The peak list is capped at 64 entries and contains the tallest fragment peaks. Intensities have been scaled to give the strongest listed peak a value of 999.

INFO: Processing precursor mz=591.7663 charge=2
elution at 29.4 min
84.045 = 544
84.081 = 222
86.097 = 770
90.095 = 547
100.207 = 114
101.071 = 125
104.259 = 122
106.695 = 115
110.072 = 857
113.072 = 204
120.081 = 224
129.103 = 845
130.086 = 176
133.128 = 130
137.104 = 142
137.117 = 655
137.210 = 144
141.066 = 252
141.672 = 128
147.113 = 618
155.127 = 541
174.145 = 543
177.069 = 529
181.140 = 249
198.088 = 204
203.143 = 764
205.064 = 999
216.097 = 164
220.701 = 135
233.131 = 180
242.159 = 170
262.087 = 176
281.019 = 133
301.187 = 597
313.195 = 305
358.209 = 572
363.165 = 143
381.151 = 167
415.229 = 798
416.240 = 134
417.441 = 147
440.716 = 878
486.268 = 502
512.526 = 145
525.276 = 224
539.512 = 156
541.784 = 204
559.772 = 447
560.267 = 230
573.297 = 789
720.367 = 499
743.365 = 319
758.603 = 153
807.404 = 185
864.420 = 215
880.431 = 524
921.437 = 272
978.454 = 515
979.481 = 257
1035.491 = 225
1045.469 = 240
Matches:
* M[Oxidation]GGGGSFSAGGPGK (0.99)
Modifications: oxidation on M1
Chemical formula: C48H75N15O18S
Theoretical neutral mass: 1181.5135 Da
Intensity explained: 45%
Bond coverage: 12 of 13
Source protein: Mitochondrial-processing peptidase subunit alpha (PMPCA, Q10713)
Protein's organism: Homo sapiens
Assignments: immonium K-NH3 at 84.081, immonium F at 120.081, y1-H2O at 129.103, y1-NH3 at 130.086, b2-CH4SO at 141.066, y1 at 147.113, a2 at 177.069, b3-CH4SO at 198.088, b2 at 205.064, int SAG at 216.097, b3 at 262.087, y3 at 301.187, y4 at 358.209, int FSAG at 363.165, y5 at 415.229, y6 at 486.268, y7 at 573.297, y8 at 720.367, y9 at 807.404, y10 at 864.420, y11 at 921.437, y12 at 978.454, y13 at 1035.491

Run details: This sample is of Homo sapiens origin. The study measures proteins newly made in response to brain-derived neurotrophic factor by combining azidohomoalanine labelling and click-chemistry enrichment (BONCAT) with SILAC (BONLAC). These runs are HEK cell experiments, analysed as BONCAT-enriched and whole-lysate samples in forward and reverse (label swap) SILAC setups, each fractionated by HILIC. Sample conditions: material: cultured cells; fraction: HILIC fraction 11. Precursor fragmentation: HCD.